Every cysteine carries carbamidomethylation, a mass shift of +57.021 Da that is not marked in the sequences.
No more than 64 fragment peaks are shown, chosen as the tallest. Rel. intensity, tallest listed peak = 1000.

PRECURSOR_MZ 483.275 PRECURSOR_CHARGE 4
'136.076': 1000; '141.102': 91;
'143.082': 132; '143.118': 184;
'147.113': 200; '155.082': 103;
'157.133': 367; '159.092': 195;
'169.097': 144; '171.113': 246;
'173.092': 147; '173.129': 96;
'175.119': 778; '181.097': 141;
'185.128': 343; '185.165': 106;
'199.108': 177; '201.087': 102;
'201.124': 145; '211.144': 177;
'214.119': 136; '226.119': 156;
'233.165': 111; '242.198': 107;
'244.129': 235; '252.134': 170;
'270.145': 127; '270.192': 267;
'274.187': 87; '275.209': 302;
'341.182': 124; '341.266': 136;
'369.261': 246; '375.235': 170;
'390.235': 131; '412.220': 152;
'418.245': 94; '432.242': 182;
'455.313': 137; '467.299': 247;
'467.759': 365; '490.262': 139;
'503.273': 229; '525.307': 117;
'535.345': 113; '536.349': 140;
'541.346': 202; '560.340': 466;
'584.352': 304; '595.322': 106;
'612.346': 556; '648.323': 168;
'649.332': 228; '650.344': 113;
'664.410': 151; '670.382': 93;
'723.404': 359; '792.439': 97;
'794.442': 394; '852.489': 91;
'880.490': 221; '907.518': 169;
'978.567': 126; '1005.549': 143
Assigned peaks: immonium Y (136.076), AA internal (143.082), GL-CO internal (143.118), y1 (147.113), TA-H2O internal (155.082), AL-CO internal (157.133), GL internal (171.113), TA internal (173.092), PT-H2O internal (181.097), AL internal (185.128), PT internal (199.108), VN internal (214.119), a2 (242.198), DK internal (244.129), PTA-H2O internal (252.134), PTA internal (270.145), b2 (270.192), y2 (275.209), PTAA internal (341.182), a3 (341.266), b3 (369.261), y3 (390.235), PTAAA internal (412.220), b8-H2O^2 (432.242), b9-H2O^2 (467.759), b10-H2O^2 (503.273), y10^2 (525.307), y5 (560.340), a5 (584.352), b5 (612.346), y6 (723.404), b7-H2O (792.439), y7 (794.442), y8 (907.518), y9 (978.567), b10-H2O (1005.549)
Peptide: RIVNEPTAAALAYGLDKK
Match confidence: 0.99
Molecular formula: C86H144N24O26
Calculated monoisotopic mass: 1929.0684 Da
Matched intensity: 65%
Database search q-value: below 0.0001
Taxon: Myxococcus xanthus
Order taken from the database: R1-I2, N4-E5, P6-A8, G14-L15

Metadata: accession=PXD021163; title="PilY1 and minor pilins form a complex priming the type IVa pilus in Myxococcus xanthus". Source organism: Myxococcus xanthus DK 1622. Experimental condition: strain: DK1622 derivative. The proteins underwent trypsin digestion. Acquisition instrument: Q Exactive.